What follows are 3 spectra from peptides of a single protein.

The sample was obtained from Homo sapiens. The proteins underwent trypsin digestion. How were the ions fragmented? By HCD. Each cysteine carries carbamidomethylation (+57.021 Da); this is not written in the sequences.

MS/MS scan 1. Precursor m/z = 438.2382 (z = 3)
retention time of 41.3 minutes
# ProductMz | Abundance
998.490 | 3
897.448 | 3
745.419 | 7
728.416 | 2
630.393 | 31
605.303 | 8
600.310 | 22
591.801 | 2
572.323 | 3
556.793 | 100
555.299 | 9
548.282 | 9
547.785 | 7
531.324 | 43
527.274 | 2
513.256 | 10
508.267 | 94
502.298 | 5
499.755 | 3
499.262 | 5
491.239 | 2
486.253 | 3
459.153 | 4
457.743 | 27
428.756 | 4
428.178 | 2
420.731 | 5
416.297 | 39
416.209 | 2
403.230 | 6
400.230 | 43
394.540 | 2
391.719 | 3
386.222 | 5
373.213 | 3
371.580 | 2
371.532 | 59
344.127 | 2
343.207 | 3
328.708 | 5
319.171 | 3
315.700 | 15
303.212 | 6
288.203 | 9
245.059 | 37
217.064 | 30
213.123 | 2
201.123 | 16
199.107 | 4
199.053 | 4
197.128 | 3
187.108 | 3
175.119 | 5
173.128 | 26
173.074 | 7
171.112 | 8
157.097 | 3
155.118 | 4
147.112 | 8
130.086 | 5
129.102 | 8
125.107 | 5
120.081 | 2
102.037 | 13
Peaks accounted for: {"y1+": 175.12, "y3+": 319.17, "y5+": 572.32, "y6++": 343.21, "y7++": 400.23, "y8++": 457.74, "y9++": 508.27, "y10++": 556.79, "y10+++": 371.53, "y11++": 600.31, "b2+": 201.12, "y5-NH3+": 555.30, "y7-NH3++": 391.72, "y8-NH3+": 897.45, "y9-NH3+": 998.49, "y9-H2O++": 499.26, "y9-NH3++": 499.76, "y10-H2O++": 547.79, "y10-NH3++": 548.28, "y11-NH3++": 591.80, "a2+": 173.13, "int PT-CO": 171.11, "int PT": 199.11, "int PTDN": 428.18}
Likeliest peptide: LSPTDNLPRGSR
Est. probability: 99%

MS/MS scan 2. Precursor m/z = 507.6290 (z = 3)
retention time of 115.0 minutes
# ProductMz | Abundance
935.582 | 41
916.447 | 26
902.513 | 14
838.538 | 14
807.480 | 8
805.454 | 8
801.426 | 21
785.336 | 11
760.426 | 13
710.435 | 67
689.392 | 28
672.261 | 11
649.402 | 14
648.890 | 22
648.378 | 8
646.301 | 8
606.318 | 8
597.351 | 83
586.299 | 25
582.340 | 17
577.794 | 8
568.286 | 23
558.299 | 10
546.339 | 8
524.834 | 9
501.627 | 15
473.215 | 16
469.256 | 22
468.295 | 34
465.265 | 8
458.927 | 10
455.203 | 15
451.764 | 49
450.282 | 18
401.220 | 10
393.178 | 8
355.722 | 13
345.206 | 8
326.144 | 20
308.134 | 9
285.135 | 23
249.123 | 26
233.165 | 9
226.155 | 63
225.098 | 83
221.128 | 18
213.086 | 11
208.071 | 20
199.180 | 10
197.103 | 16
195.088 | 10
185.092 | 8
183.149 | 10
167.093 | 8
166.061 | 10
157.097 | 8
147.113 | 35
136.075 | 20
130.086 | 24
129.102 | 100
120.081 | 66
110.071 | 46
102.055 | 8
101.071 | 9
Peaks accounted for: {"y1+": 147.11, "y3+": 450.28, "y4+": 597.35, "y5+": 710.44, "y5++": 355.72, "y6+": 838.54, "y7+": 935.58, "y7++": 468.30, "y8++": 524.83, "y10++": 648.89, "b2+": 225.10, "b3+": 326.14, "b4+": 473.22, "b5+": 586.30, "y1-H2O+": 129.10, "y1-NH3+": 130.09, "b3-H2O+": 308.13, "b4-H2O+": 455.20, "b5-H2O+": 568.29, "a2+": 197.10, "precursor-H2O+++": 501.63, "int TF-CO": 221.13, "int PK": 226.16, "int TF": 249.12, "Imm-H": 110.07, "Imm-F": 120.08}
Likeliest peptide: SHTFLPKIFFRK
Est. probability: 99%

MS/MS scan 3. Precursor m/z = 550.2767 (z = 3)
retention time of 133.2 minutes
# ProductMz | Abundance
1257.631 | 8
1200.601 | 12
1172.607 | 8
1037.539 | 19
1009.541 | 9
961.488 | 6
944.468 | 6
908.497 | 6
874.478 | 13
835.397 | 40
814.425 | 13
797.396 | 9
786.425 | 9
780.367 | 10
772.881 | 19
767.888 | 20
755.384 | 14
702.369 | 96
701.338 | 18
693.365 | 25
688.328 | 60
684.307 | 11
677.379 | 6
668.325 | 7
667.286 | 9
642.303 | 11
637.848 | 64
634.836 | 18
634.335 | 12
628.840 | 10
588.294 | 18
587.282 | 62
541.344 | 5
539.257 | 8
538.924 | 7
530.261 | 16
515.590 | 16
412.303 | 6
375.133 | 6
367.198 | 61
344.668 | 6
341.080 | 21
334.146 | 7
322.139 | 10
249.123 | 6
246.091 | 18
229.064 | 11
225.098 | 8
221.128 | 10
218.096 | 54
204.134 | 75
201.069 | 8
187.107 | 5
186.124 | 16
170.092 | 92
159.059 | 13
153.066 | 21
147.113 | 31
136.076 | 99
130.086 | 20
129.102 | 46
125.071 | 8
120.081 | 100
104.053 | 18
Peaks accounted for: {"y1+": 147.11, "y2+": 204.13, "y3+": 367.20, "y4+": 530.26, "y5+": 587.28, "y6+": 688.33, "y6++": 344.67, "y7+": 835.40, "y11++": 637.85, "y12++": 702.37, "y13++": 767.89, "b2+": 246.09, "b3+": 375.13, "b6+": 701.34, "b7+": 814.43, "b8+": 961.49, "y1-H2O+": 129.10, "y1-NH3+": 130.09, "y2-H2O+": 186.12, "y2-NH3+": 187.11, "y11-H2O++": 628.84, "y12-H2O++": 693.37, "b2-NH3+": 229.06, "b6-NH3+": 684.31, "b7-NH3+": 797.40, "b8-NH3+": 944.47, "a2+": 218.10, "a7+": 786.43, "int FT-CO": 221.13, "int FT": 249.12, "int TGY": 322.14, "Imm-M": 104.05, "Imm-F": 120.08, "Imm-Y": 136.08}
Likeliest peptide: NMEVRAIFTGYYGK
Est. probability: 99%

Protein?
2',3'-cyclic-nucleotide 3'-phosphodiesterase (CNP, P09543).

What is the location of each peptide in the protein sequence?
SHTFLPKIFFRK (9-20), LSPTDNLPRGSR (317-328), NMEVRAIFTGYYGK (387-400).

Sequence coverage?
38 out of 421 residues (9%).